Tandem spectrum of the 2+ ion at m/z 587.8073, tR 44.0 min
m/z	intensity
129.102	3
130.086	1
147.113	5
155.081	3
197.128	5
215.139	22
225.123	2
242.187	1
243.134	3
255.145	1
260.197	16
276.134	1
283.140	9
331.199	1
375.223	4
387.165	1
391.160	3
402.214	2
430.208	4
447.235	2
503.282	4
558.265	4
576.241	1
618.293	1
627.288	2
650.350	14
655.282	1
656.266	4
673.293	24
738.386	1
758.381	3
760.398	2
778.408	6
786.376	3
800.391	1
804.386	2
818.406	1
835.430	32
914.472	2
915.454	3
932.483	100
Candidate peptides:
  ELPGQFQDLK: confident
Mods: none | Monoisotopic mass: 1173.6030 Da | Precursor error: -2.5 ppm | Bond coverage: 8 of 9 | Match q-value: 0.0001 | Measured neutral mass: 1173.600 Da
Labelled peaks:
- y_1-H2O, 129.102
- y_1-NH3, 130.086
- y_1, 147.113
- int(PG), 155.081
- a_2, 215.139
- b_2-H2O, 225.123
- y_2-H2O, 242.187
- b_2, 243.134
- y_2, 260.197
- int(QF), 276.134
- int(PGQ), 283.140
- y_3, 375.223
- int(FQD), 391.160
- int(PGQF), 430.208
- y_4, 503.282
- int(PGQFQ), 558.265
- y_5, 650.350
- int(PGQFQD), 673.293
- y_6-H2O, 760.398
- y_6, 778.408
- b_7, 800.391
- y_7-NH3, 818.406
- y_7, 835.430
- y_8-H2O, 914.472
- y_8-NH3, 915.454
- y_8, 932.483

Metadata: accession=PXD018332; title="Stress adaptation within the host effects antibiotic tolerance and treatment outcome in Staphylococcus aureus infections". Sample source (organism): Staphylococcus aureus. Sample details: extract: insoluble protein fraction, trypsin digest. The protease used was trypsin. Instrument: Q Exactive.